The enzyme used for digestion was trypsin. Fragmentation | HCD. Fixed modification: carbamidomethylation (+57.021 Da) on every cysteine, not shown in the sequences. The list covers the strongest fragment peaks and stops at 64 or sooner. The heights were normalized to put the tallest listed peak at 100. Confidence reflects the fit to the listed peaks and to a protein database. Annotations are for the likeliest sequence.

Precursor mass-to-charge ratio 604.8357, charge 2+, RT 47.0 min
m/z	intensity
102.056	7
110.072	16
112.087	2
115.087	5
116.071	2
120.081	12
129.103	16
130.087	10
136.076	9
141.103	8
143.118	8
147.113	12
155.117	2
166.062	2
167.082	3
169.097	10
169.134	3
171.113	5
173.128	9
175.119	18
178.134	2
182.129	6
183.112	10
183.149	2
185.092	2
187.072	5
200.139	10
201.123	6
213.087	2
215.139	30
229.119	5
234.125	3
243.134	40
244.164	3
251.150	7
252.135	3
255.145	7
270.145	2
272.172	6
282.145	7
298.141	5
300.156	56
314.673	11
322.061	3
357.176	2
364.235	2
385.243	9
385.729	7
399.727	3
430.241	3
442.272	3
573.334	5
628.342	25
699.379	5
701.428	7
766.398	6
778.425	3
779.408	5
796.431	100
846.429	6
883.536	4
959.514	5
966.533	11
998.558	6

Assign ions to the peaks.
y8 at 796.431 | b3 at 300.156 | b2 at 243.134 | a2 at 215.139 | y6 at 628.342 | y1 at 175.119 | y10 at 966.533 | y6 2+ at 314.673 | PA internal at 169.097 | PA-CO internal at 141.103 | GL-CO internal at 143.118 | immonium E at 102.056 | b3-H2O at 282.145 | y2-NH3 at 255.145 | y2 at 272.172 | y8-NH3 at 779.408 | GL internal at 171.113 | y7 at 699.379 | EG internal at 187.072 | SP-H2O internal at 167.082 | y4 at 430.241 | APT-H2O internal at 252.135 | y8-H2O at 778.425 | APT internal at 270.145 | immonium R-NH3 at 112.087 | SP internal at 185.092 | PTAS internal at 357.176

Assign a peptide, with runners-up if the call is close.
LEGLPAPTASPR - very high